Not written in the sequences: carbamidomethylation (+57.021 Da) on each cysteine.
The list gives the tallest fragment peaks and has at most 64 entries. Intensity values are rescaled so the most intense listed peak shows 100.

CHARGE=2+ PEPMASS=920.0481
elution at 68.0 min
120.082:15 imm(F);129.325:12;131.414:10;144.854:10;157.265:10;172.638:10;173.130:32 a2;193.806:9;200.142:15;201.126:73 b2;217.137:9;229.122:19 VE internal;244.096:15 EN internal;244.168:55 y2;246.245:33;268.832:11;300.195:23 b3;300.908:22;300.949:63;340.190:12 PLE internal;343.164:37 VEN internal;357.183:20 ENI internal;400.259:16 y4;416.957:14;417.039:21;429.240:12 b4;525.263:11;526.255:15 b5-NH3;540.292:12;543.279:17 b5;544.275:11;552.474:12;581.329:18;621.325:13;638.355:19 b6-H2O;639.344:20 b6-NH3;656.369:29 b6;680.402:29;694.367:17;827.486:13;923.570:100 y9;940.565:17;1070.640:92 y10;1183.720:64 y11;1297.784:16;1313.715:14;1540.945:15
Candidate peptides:
#1 TVVENILFPLEIAGVPK (confidence 0.99)
Formula: C87H143N19O24
Mass error: +14.3 ppm
Share of listed intensity explained: 61%
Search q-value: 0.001
Taxon: Carnobacterium maltaromaticum
Observed mass: 1838.082 Da

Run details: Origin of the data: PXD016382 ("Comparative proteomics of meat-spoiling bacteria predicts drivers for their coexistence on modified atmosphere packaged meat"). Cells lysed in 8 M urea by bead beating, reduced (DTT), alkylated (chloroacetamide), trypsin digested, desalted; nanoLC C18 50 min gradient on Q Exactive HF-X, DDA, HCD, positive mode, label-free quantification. Recorded for this sample: material: bacterial cells; medium: meat simulation medium; time: exponential growth phase. The peptides come from proteins digested with trypsin. For these measurements the instrument was Q Exactive HF-X and fragmentation was done by HCD.